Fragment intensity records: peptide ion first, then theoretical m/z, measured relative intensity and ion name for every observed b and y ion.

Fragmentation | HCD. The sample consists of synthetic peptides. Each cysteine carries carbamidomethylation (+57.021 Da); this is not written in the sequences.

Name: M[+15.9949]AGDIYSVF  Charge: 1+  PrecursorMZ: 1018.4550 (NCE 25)
166.086:8 y1, 219.080:120 b2, 265.155:38 y2, 276.101:42 b3, 352.187:16 y3, 391.128:1000 b4, 504.212:965 b5, 515.250:87 y4, 628.334:28 y5, 667.276:716 b6,
743.361:41 y6, 754.308:374 b7, 800.383:8 y7, 853.376:449 b8, 871.420:8 y8

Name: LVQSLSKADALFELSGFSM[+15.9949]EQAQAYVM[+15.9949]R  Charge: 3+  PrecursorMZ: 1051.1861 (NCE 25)
175.119:458 y1, 213.160:129 b2, 322.154:681 y2, 328.165:586 y5 2+, 341.218:120 b3, 421.223:933 y3, 507.285:94 b10 2+, 541.334:129 b5, 563.827:161 b11 2+, 584.286:1000 y4,
628.366:135 b6, 637.361:236 b12 2+, 655.323:758 y5, 701.882:371 b13 2+, 746.832:77 y12 2+, 758.424:104 b14 2+, 783.382:585 y6, 801.940:78 b15 2+, 818.858:107 y14 2+, 854.419:768 y7,
875.400:133 y15 2+, 942.525:188 b9, 982.477:394 y8, 1021.019:72 b19 2+, 1111.520:371 y9, 1126.647:657 b11, 1258.555:289 y10, 1273.715:182 b12, 1345.588:352 y11, 1402.758:215 b13,
1492.656:109 y12, 1515.842:150 b14, 1549.677:181 y13, 1602.874:87 b15, 1636.709:121 y14, 1659.895:97 b16

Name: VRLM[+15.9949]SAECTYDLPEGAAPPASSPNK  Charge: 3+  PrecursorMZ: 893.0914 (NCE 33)
147.113:67 y1, 261.156:68 y2, 358.208:122 y3, 399.211:175 y8 2+, 445.241:73 y4, 532.273:84 y5, 603.328:82 b5, 611.807:134 y13 2+, 700.362:85 y7, 797.415:1000 y8,
803.408:145 b7, 868.452:190 y9, 939.489:97 y10, 963.439:99 b8, 996.511:187 y11, 1125.553:113 y12, 1222.606:368 y13, 1342.577:274 b11, 1455.661:167 b12

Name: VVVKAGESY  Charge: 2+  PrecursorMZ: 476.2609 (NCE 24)
182.081:101 y1, 199.144:344 b2, 269.113:70 y2, 298.213:22 b3, 342.208:2 b7 2+, 377.193:14 y7 2+, 385.724:9 b8 2+, 398.156:3 y3, 426.307:4 b4, 426.727:22 y8 2+,
455.177:3 y4, 497.345:8 b5, 526.214:22 y5, 554.366:6 b6, 654.309:107 y6, 683.409:65 b7, 753.378:1000 y7, 770.441:100 b8, 852.446:118 y8

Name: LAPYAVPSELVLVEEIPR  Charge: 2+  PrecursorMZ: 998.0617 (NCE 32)
272.172:44 y2, 282.181:31 b3, 385.256:29 y3, 445.245:30 b4, 514.298:35 y4, 516.282:142 b5, 615.350:78 b6, 643.341:47 y5, 742.409:36 y6, 855.493:51 y7,
906.001:21 y16 2+, 954.562:35 y8, 1067.646:35 y9, 1196.688:27 y10, 1283.721:34 y11, 1380.773:1000 y12, 1479.842:95 y13, 1550.879:44 y14

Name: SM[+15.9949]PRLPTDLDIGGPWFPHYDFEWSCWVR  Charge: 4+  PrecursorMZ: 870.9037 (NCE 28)
175.119:179 y1, 235.075:411 b2, 274.187:46 y2, 447.208:36 y6 2+, 457.724:96 b8 2+, 488.229:48 b4, 514.266:86 b9 2+, 571.779:278 b10 2+, 601.313:171 b5, 620.297:92 y4,
628.321:74 b11 2+, 685.343:40 b13 2+, 704.646:101 y15 3+, 707.329:212 y5, 792.838:258 y11 2+, 799.413:90 b7, 841.364:575 y12 2+, 893.409:208 y6, 914.440:459 b8, 914.899:207 y13 2+,
1007.938:58 y14 2+, 1022.451:75 y7, 1027.524:115 b9, 1056.465:281 y15 2+, 1082.847:86 y26 3+, 1084.975:299 y16 2+, 1113.486:728 y17 2+, 1142.551:1000 b10, 1169.520:134 y8, 1170.028:162 y18 2+,
1227.542:155 y19 2+, 1284.547:241 y9, 1369.678:98 b13, 1447.610:165 y10, 1584.669:82 y11, 1681.722:453 y12, 1828.790:45 y13

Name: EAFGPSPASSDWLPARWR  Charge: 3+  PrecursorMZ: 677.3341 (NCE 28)
175.119:27 y1, 201.087:222 b2, 343.198:9 y5 2+, 348.155:44 b3, 361.198:13 y2, 405.177:39 b4, 492.780:152 y7 2+, 589.262:12 b6, 593.809:22 y9 2+, 637.325:106 y10 2+,
672.844:74 y11 2+, 685.389:25 y5, 721.370:1000 y12 2+, 764.886:261 y13 2+, 813.413:951 y14 2+, 841.924:922 y15 2+, 915.458:316 y16 2+, 950.976:10 y17 2+, 984.553:75 y7

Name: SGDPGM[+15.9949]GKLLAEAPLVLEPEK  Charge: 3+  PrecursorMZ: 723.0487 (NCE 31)
145.061:135 b2, 147.113:101 y1, 260.088:277 b3, 276.155:32 y2, 357.140:17 b4, 373.208:724 y3, 414.162:15 b5, 414.247:10 y7 2+, 430.203:33 b9 2+, 462.774:666 y8 2+,
486.745:48 b10 2+, 498.292:72 y9 2+, 502.251:149 y4, 522.263:59 b11 2+, 561.197:76 b6, 586.784:93 b12 2+, 615.335:343 y5, 618.219:12 b7, 622.303:64 b13 2+, 670.829:34 b14 2+,
714.403:544 y6, 727.371:11 b15 2+, 746.314:44 b8, 827.487:243 y7, 859.398:103 b9, 906.003:43 y17 2+, 924.540:1000 y8, 954.529:108 y18 2+, 972.482:81 b10, 995.577:156 y9,
1043.519:43 b11, 1124.620:97 y10, 1172.562:43 b12, 1195.657:98 y11, 1243.599:113 b13, 1308.741:18 y12